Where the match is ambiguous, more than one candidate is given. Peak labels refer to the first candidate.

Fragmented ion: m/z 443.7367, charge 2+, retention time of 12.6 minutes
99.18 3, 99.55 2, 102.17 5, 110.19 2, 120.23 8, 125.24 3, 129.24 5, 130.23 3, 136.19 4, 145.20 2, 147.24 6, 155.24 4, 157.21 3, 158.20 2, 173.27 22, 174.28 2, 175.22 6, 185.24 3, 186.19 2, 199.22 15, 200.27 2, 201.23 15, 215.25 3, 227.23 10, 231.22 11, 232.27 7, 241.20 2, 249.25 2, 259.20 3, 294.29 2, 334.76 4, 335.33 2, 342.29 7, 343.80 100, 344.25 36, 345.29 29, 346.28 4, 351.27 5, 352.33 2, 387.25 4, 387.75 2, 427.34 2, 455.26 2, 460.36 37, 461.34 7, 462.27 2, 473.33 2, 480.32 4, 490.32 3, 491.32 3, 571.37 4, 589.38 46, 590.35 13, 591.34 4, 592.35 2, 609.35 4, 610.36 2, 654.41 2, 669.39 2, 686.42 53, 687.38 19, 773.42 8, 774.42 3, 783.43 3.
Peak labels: y1 175.22 | y2 232.27 | y3 345.29 | y4 460.36 | y5 589.38 | y6 686.42 | y6²⁺ 343.80 | y7 773.42 | y7²⁺ 387.25 | b2 201.23 | b4 427.34 | y1-H2O 157.21 | y2-NH3 215.25 | y5-H2O 571.37 | y6-NH3 669.39 | a2 173.27 | y4 isotope 461.34 | y5 isotope 590.35 | y6 isotope 687.38 | y7 isotope 774.42
ID: LSPEDIGR
Reliability: secure, 99%
PTMs: none; Theoretical neutral mass: 885.4556 Da; Precursor mass error: +3.7 ppm; Intensity explained: 66%; Bond coverage: 7 of 7; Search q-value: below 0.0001; Protein's organism: Nitrosopumilus maritimus

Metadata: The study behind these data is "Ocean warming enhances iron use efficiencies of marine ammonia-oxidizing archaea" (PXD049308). The biological source of the sample is Nitrosopumilus maritimus SCM1. The sample: strain: SCM1; material: whole cells; medium: trace metal clean medium with 1 mM ammonia. Protein digestion was performed with trypsin. Measurements were performed with Orbitrap Fusion as the instrument. MS2 resolution: low (0.5 m/z tolerance).